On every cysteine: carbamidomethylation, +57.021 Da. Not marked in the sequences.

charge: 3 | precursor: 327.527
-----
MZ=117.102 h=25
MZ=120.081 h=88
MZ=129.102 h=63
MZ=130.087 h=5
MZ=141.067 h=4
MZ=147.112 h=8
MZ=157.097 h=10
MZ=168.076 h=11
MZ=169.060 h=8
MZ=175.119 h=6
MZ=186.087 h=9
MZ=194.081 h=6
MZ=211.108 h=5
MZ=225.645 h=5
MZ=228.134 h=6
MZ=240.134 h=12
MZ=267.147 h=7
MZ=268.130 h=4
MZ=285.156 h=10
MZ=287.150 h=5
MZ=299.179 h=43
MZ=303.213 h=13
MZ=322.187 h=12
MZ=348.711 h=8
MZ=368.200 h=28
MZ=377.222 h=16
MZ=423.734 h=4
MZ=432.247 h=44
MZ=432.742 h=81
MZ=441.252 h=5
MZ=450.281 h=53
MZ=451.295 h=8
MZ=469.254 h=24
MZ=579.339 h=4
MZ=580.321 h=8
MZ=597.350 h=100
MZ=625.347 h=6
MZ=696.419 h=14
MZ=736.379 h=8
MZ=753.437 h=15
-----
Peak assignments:
ion	m/z
y1	147.112
y2	303.213
y3	450.281
y3^2	225.645
y4	597.350
y4^2	299.179
y5	696.419
y5^2	348.711
y6	753.437
y6^2	377.222
y7^2	441.252
b2	228.134
b3	285.156
y1-H2O	129.102
y1-NH3	130.087
y4-H2O	579.339
y4-NH3	580.321
y7-NH3^2	432.742
b2-NH3	211.108
b3-H2O	267.147
b3-NH3	268.130
int(GV)	157.097
int(QG)	186.087
immonium F	120.081
Peptide candidates:
1. VQGVFFRK, confident
Modified residues: none
Monoisotopic mass: 979.5603 Da
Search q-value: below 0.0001
Stretches of unproven order: none

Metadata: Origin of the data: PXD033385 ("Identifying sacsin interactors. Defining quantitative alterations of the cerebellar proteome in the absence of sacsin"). Species in the dataset: Homo sapiens and Mus musculus. Experimental condition: strain: C57BL/6; material: cerebellum; genotype: wild type; extract: whole tissue lysate (8 M urea); method: Orbitrap Exploris 480. The peptides result from digestion with trypsin. Fragmentation method: HCD.